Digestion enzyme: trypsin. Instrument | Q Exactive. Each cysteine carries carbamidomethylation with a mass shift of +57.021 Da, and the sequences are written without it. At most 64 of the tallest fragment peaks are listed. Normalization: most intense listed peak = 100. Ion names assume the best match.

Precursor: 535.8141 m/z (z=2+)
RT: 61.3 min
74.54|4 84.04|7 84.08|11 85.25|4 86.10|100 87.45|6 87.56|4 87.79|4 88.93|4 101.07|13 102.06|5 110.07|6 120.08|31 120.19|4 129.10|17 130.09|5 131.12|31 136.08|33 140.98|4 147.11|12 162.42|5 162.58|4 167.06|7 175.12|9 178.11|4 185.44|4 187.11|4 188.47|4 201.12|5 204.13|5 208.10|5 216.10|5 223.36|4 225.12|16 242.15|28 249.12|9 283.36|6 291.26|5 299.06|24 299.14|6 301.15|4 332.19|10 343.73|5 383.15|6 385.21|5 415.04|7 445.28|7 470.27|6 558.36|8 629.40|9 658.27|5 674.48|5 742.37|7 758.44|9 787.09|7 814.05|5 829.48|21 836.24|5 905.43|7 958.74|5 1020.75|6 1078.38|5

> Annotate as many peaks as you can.
y1 +K (147.11) | y2 +G (204.13) | y3 +Q (332.19) | y4 +L (445.28) | y5 +L (558.36) | y6 +A (629.40) | y7 +E (758.44) | y8 +A (829.48) | b2 +LQ (242.15) | y1-H2O (129.10) | y1-NH3 (130.09) | y2-NH3 (187.11) | y9-H2O²⁺ (470.27) | b2-NH3 (225.12) | internal AEAL (385.21) | Imm-E-H2O (84.04) | Imm-K-NH3 (84.08) | Imm-L/I (86.10) | Imm-Q (101.07) | Imm-E (102.06)

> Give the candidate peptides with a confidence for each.
- LQAEALLQGK - high

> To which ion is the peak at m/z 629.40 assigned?
The peak at m/z 629.40 belongs to y6, i.e. the last 6 residues (ALLQGK), charge 1+.